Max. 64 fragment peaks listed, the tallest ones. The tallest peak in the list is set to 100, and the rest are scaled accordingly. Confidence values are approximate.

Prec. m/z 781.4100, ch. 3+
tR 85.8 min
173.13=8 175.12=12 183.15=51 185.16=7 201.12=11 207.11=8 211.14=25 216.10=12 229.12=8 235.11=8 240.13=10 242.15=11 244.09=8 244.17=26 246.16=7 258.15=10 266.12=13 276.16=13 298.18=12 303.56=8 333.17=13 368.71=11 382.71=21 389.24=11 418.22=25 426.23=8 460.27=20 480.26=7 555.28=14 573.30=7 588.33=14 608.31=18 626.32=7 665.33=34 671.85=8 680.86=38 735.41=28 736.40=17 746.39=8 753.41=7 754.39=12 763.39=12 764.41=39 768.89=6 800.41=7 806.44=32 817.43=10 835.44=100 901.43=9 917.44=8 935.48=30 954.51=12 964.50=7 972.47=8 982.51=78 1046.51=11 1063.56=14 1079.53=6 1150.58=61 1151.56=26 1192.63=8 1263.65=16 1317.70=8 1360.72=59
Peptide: HQTLQGVAFPISQEAFQALEK (confidence 99%)
Formula: C106H164N28O32; Precursor mass error: +0.7 ppm; Share of listed intensity explained: 80%; Bond coverage: 17 of 20; Protein: Twinfilin-1 (TWF1, Q56JV6); Position in protein: 172-192
Explained peaks:
173.13  int IS-CO
183.15  int PI-CO
201.12  int IS
211.14  int PI
216.10  int SQ
242.15  int LQ
258.15  y2-H2O
266.12  b2
276.16  y2
298.18  int PIS
333.17  b6++
382.71  b7++
389.24  y3
418.22  b8++
426.23  int PISQ
460.27  y4
480.26  b4
555.28  int PISQE
588.33  y5
608.31  b5
626.32  int PISQEA
665.33  b6
671.85  y12-H2O++
680.86  y12++
735.41  y6
746.39  b7-H2O
754.39  y13++
764.41  b7
768.89  b14++
806.44  y7
817.43  b8-H2O
835.44  b8
935.48  y8
954.51  a9
964.50  b9-H2O
982.51  b9
1046.51  y9-NH3
1063.56  y9
1150.58  y10
1192.63  b11
1263.65  y11
1360.72  y12

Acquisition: The sample material stems from Bos taurus. Sample details: strain: German Holstein; material: kidney cortex and medulla; medium: total mixed ration, 15% crude protein. The peptides come from proteins digested with trypsin. MS used: Q Exactive HF.